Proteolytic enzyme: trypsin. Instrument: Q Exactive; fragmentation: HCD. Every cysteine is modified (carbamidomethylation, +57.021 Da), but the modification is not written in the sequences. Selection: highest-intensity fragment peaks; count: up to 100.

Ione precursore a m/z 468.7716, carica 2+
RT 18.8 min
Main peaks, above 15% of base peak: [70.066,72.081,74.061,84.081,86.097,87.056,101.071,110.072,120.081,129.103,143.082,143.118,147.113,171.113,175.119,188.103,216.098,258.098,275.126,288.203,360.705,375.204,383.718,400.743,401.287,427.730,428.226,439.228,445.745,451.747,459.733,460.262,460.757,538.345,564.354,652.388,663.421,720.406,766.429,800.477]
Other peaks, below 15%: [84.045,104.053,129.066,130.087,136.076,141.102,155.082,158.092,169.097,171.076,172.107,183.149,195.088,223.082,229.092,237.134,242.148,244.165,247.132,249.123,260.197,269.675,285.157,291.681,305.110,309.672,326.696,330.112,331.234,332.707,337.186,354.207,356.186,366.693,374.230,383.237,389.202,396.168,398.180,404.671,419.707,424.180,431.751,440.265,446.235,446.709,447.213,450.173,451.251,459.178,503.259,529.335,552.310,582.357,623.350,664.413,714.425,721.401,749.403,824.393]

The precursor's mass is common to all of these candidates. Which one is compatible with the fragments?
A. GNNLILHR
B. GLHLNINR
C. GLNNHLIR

C: GLNNHLIR. Matched b and y ions per candidate: 5 for A, 5 for B and 12 for C.

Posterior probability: 99%
Peak labels: 175.119 = y1 | 288.203 = y2 | 401.287 = y3 | 538.345 = y4 | 269.675 = y4^2 | 652.388 = y5 | 326.696 = y5^2 | 766.429 = y6 | 383.718 = y6^2 | 440.265 = y7^2 | 171.113 = b2 | 285.157 = b3 | 158.092 = y1-17 | 749.403 = y6-17 | 375.204 = y6-17^2 | 431.751 = y7-17^2 | 143.118 = a2 | 460.262 = parent-17^2 | 86.097 = imm. L/I | 87.056 = imm. N | 110.072 = imm. H